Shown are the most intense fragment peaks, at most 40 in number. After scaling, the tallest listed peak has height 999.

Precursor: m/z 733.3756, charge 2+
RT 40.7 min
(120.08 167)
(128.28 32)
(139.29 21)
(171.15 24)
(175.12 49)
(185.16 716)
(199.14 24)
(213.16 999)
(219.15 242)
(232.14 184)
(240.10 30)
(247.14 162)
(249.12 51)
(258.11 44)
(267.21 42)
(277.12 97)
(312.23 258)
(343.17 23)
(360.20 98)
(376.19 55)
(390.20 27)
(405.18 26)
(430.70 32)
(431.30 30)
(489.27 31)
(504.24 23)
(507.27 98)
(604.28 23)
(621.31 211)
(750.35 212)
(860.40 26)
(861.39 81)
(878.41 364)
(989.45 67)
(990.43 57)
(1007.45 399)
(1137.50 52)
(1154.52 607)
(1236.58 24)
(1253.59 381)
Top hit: LVVFEQENFQGR (near certain, 99%)
Modified residues: none
Elemental formula: C66H100N18O20
Calculated mass: 1464.7361 Da
Explained intensity: 96%
Backbone bonds with an ion: 10 of 11
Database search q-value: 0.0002
Protein's organism: Bos taurus
Fragment annotation: 175.12 -> y1 | 232.14 -> y2 | 360.20 -> y3 | 507.27 -> y4 | 621.31 -> y5 | 750.35 -> y6 | 878.41 -> y7 | 1007.45 -> y8 | 1154.52 -> y9 | 1253.59 -> y10 | 213.16 -> b2 | 312.23 -> b3 | 343.17 -> y3-NH3 | 604.28 -> y5-NH3 | 860.40 -> y7-H2O | 861.39 -> y7-NH3 | 430.70 -> y7-H2O++ | 989.45 -> y8-H2O | 990.43 -> y8-NH3 | 1137.50 -> y9-NH3 | 185.16 -> a2 | 171.15 -> int. VV-CO | 199.14 -> int. VV | 219.15 -> int. VF-CO | 240.10 -> int. EQ-H2O | 247.14 -> int. VF | 249.12 -> int. FE-CO | 258.11 -> int. EQ | 277.12 -> int. FE | 376.19 -> int. VFE | 405.18 -> int. FEQ | 120.08 -> F immonium

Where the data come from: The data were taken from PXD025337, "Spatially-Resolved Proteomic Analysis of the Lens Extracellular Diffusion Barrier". Species of origin: Bos taurus. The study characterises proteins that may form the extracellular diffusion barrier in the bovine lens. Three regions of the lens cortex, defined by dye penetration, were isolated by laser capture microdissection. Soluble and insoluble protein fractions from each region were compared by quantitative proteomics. The enzyme used for digestion was trypsin. The instrument in this experiment was Q Exactive Plus; ions were fragmented by HCD.